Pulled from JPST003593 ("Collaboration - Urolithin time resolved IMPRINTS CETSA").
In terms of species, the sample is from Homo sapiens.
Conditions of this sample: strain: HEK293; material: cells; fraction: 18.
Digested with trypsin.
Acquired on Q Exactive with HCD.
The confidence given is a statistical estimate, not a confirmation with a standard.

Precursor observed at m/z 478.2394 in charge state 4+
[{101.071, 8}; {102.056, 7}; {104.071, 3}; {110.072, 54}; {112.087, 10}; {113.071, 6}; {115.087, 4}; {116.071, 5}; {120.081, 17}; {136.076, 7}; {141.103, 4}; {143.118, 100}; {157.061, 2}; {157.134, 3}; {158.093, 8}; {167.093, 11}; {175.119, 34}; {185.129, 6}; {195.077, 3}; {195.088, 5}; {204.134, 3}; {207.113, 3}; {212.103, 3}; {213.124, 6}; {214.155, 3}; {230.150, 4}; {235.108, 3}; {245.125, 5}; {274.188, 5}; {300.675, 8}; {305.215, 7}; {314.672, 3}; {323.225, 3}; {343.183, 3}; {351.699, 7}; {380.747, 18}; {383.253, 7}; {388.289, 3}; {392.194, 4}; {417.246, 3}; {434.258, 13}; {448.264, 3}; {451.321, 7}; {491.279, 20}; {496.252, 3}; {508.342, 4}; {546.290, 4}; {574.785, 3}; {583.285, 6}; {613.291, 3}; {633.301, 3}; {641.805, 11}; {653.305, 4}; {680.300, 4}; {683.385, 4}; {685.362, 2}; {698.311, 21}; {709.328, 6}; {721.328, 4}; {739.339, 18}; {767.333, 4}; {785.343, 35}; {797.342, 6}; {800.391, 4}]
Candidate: (+304.21)-EGHGSSSFDRELER
Chance of being right: 0.99
PTMs: a TMTpro tag on the N-terminus; Molecular formula: C73[13C]7H125N23[15N]2O29; Monoisotopic mass: 1908.9251 Da; Intensity explained: 35%; Cleavages seen: 8 of 13; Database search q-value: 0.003; Protein match: Pre-mRNA-splicing factor 38B (PRPF38B, Q5VTL8); Residues: 284-297; Protein's organism: Homo sapiens; Order not shown by the fragments: S5-D9, L12-E13
Identified fragments: 102.056: E immonium, 110.072: H immonium, 112.087: R-17 immonium, 120.081: F immonium, 158.093: y(1)-17, 175.119: y(1), 305.215: whole tag, 314.672: b(3)^2+, 343.183: b(4)^2+, 351.699: y(5)^2+, 417.246: y(3), 434.258: b(1), 491.279: b(2), 546.290: y(4), 613.291: y(10)^2+, 641.805: y(11)^2+, 685.362: b(4), 800.391: y(6)-17